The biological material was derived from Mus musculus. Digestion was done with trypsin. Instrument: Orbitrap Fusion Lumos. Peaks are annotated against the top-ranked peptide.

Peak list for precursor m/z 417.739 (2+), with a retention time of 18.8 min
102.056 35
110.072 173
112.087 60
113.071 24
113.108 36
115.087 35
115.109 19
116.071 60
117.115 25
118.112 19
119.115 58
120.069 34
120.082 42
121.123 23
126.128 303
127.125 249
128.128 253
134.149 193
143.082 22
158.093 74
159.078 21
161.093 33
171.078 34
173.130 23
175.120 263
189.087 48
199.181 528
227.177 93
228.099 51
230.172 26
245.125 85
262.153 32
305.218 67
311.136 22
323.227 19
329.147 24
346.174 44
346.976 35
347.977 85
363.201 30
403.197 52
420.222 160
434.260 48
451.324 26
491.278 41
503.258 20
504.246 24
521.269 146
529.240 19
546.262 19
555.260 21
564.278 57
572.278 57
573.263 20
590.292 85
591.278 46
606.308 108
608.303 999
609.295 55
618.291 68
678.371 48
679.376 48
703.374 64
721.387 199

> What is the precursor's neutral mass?
It is 833.463 Da, since (m/z − 1.00728) × 2 gives that value.

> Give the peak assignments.
175.12 is y1; 262.15 is y2; 363.20 is y3; 420.22 is y4; 521.27 is y5; 608.30 is y6; 721.39 is y7; 227.18 is b2; 158.09 is y1-NH3; 245.13 is y2-NH3; 346.17 is y3-NH3; 403.20 is y4-NH3; 503.26 is y5-H2O; 504.25 is y5-NH3; 590.29 is y6-H2O; 591.28 is y6-NH3; 703.37 is y7-H2O; 199.18 is a2; 159.08 is int. TG; 161.09 is int. ST-CO; 171.08 is int. ST-H2O; 189.09 is int. ST; 112.09 is immonium R-NH3

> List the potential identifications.
#1 LLSTGTSR (confidence 99%)

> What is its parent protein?
Coronin-2A (Coro2a, Q8C0P5), residues 237 to 244.

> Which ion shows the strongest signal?
m/z 608.303 = y6; the last 6 residues (STGTSR), charge 1+.